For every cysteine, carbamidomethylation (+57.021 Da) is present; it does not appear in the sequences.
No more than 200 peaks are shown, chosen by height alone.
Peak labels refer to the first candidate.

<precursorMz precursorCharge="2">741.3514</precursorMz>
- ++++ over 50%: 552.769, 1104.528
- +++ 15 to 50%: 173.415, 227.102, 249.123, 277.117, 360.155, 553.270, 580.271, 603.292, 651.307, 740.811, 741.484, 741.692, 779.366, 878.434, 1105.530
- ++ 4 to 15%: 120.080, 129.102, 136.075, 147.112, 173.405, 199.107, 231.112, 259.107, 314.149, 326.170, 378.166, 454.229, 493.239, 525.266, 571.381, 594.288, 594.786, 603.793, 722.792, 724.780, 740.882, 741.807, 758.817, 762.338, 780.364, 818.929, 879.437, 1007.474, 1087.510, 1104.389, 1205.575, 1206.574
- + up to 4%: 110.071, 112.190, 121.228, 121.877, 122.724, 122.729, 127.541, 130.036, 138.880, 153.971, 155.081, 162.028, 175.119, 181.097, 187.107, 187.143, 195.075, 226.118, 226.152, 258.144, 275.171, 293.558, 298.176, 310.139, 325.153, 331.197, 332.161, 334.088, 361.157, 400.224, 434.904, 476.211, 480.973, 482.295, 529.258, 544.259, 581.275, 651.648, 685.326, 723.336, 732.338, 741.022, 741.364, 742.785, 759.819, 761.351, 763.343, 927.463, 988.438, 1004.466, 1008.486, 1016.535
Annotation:
147.112  y1 +K
275.171  y2 +Q
493.239  y3 +W(diox)
580.271  y4 +S
651.307  y5 +A
779.366  y6 +Q
878.434  y7 +V
1007.474  y8 +E
1104.528  y9 +P
552.769  y9 2+
1205.575  y10 +T
603.292  y10 2+
277.117  b2 +EF
378.166  b3 +T
129.102  y1-H2O
258.144  y2-NH3
476.211  y3-NH3
761.351  y6-H2O
762.338  y6-NH3
1087.510  y9-NH3
544.259  y9-NH3 2+
594.288  y10-H2O 2+
259.107  b2-H2O
360.155  b3-H2O
249.123  a2
732.338  prec-H2O 2+
181.097  TP-H2O internal
199.107  TP internal
227.102  PE internal
326.170  PEV internal
454.229  PEVQ internal
525.266  PEVQA internal
120.080  immonium F
361.157  b3-H2O M+1
553.270  y9 2+ M+1
581.275  y4 M+1
594.786  y10-H2O 2+ M+1
603.793  y10 2+ M+1
763.343  y6-NH3 M+1
780.364  y6 M+1
879.437  y7 M+1
1008.486  y8 M+1
1105.530  y9 M+1
1206.574  y10 M+1
Proposed sequence: EFTPEVQASW(diox)QK, strong, 90%
Modified residues: dioxidation on W10 | Chemical formula: C66H96N16O23 | Calculated mass: 1480.6834 Da | Precursor mass error: +3.3 ppm | Precursor neutral mass: 1480.688 Da | Residues whose order the peaks leave open: E1-F2

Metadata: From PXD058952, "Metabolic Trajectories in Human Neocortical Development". The sample was taken from Homo sapiens. Digestion protease: trypsin. MS2 spectra: HCD, acquired on Orbitrap Fusion.